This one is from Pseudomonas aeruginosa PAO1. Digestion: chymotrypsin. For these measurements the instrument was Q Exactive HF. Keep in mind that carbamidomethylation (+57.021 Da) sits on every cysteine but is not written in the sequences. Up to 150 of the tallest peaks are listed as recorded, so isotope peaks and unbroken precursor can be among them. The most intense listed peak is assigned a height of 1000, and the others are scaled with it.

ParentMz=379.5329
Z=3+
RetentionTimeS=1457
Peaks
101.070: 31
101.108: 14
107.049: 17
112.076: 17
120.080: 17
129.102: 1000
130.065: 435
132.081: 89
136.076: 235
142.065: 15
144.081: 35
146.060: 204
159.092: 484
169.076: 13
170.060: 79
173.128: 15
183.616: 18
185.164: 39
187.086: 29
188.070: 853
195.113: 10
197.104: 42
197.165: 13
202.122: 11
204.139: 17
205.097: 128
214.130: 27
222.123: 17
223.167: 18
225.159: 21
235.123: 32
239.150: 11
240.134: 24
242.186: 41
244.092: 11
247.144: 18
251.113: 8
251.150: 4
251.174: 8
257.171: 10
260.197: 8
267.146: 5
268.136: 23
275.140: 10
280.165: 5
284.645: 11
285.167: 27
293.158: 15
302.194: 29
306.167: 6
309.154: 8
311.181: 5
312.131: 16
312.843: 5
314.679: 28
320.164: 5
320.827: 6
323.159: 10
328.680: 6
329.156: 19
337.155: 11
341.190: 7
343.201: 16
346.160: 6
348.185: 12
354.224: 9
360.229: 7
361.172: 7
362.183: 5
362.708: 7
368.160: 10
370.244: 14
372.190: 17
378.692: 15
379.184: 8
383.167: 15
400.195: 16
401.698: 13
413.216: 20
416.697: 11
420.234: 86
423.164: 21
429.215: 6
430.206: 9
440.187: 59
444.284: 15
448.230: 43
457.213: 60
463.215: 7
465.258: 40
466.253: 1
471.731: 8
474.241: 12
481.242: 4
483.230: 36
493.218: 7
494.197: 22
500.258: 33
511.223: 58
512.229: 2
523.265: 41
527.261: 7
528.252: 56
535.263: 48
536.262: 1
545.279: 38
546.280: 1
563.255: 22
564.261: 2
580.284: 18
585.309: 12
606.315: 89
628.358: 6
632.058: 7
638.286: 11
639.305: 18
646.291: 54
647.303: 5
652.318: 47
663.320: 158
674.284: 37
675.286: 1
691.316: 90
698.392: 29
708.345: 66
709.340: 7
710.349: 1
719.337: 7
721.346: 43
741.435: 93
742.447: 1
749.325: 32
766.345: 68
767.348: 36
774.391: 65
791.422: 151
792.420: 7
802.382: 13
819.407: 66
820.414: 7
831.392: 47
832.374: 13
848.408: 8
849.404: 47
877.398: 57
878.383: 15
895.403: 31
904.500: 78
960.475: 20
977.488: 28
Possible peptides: no confident match
Neutral mass: 1135.577 Da